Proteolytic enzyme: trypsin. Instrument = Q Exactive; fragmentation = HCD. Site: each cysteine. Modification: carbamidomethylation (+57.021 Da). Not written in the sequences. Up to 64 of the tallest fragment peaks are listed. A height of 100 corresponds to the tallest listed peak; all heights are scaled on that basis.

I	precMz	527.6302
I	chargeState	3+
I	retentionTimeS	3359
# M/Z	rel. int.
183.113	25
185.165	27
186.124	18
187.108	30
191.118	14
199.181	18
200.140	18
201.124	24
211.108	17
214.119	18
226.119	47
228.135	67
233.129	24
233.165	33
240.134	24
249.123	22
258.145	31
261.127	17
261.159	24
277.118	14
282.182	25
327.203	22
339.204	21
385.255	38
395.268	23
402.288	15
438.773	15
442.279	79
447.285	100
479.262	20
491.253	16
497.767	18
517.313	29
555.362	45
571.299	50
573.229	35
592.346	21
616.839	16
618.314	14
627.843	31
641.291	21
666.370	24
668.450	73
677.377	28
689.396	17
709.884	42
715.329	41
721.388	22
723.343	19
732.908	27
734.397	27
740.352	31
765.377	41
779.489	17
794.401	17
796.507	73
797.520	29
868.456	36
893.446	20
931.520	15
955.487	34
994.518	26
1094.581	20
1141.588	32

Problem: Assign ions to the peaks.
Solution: 618.314 y5, 765.377 y6 +F, 994.518 y8 +TK, 497.767 y8^2, 1141.588 y9 +F, 571.299 y9^2, 627.843 y10^2 +I, 677.377 y11^2 +V, 734.397 y12^2 +N, 228.135 b2 +LN, 327.203 b3 +V, 258.145 y2-NH3, 211.108 b2-NH3, 200.140 a2

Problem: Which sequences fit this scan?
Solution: {"LNVIFTKFDEVQK": 0.99}

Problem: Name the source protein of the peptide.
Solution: CLIP-associating protein 1 (CLASP1, Q7Z460), residues 216 to 228.